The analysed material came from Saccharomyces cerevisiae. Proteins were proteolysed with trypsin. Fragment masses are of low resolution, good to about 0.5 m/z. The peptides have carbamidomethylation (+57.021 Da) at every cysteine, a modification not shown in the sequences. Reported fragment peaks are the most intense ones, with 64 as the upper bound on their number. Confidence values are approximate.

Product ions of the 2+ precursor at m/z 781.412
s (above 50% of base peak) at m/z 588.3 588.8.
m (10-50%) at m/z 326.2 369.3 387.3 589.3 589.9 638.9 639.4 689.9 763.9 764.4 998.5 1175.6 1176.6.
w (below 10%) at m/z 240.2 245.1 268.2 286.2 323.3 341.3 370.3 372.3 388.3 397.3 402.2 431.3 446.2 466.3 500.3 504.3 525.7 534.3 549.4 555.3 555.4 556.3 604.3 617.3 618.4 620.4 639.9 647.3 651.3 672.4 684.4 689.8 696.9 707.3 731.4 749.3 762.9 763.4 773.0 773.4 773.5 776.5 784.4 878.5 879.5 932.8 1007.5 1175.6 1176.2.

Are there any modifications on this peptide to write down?
No modification to report.

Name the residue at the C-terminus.
Arginine [R].

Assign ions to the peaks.
ion	m/z
y_2-NH3	245.1
b_3-H2O	268.2
b_3	286.2
b_4-H2O	369.3
b_4	387.3
b_5-H2O	466.3
y_4	504.3
b_6	555.3
y_10++	588.3
y_5	618.4
y_11++	638.9
b_7	684.4
y_6	731.4
y_7	878.5
y_8	1007.5
y_10	1175.6

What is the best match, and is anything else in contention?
{"AITTPAEFLNEISR": "99%"}

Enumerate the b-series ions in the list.
b3, b4, b6 and b7.